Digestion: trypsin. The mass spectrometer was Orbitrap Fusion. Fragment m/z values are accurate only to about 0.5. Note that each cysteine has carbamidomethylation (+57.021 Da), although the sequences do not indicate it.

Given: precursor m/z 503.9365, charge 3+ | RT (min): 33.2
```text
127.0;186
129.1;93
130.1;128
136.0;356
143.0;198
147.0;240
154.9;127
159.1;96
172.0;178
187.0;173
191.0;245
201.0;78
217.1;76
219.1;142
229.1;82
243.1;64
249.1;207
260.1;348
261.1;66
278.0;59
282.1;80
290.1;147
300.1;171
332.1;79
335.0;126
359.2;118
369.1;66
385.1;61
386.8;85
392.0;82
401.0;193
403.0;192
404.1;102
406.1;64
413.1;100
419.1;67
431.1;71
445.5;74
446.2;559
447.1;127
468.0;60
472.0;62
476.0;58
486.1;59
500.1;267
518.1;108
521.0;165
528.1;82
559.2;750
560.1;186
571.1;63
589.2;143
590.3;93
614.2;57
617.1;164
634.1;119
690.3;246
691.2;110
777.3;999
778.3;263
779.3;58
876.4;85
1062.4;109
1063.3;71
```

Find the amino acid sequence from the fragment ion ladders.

The precursor has m/z 503.9365 and charge 3+, which gives a neutral mass of 1508.788 Da.

The y-ion series, read from the C-terminus, with a start of 19.018 (water plus a proton):
y1 147.0: +128.0 = K/Q
y2 260.1: +113.1 = L/I
y3 359.2: +99.1 = V
y4 446.2: +87.0 = S
y5 559.2: +113.0 = L/I
y6 690.3: +131.1 = M
y7 777.3: +87.0 = S
y8 876.4: +99.1 = V
y ion 1062.4: +186.0 = possibly W, or A + D, or E + G, or S + V
How far from the last y ion to MH+? 447.4 = a gap, not read here

Series: b; read from: N-terminus; start: a proton (1.007):
b2 172.0: +171.0 = possibly G + N
b3 335.0: +163.0 = Y
b ion 634.1: +299.1 = possibly L/I + W

The complement of y 1062.4 lies 113.4 from b 335.0: L/I

Result: [gap 171.0]YL[gap 186.0]VSMLSVL(K/Q), incomplete where a mass is shown. L is written for L/I.

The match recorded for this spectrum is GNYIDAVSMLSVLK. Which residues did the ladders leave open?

GN weighs 171.064, for the gap of 171.0.
DA weighs 186.064, for the gap of 186.0.
Whole peptide: calculated 1508.791 Da, measured 1508.788.

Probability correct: 99%
Marked peaks: y1-18 129.1 | immonium Y 136.0 | y1 147.0 | b2-17 154.9 | b2 172.0 | y2-17 243.1 | y2 260.1 | b3 335.0 | y3 359.2 | b4-17 431.1 | y4 446.2 | y4 isotope 447.1 | b9^2+ 476.0 | y5 559.2 | y5 isotope 560.1 | b6 634.1 | y6 690.3 | y6 isotope 691.2 | y7 777.3 | y7 isotope 778.3 | y8 876.4 | y10 1062.4 | y10 isotope 1063.3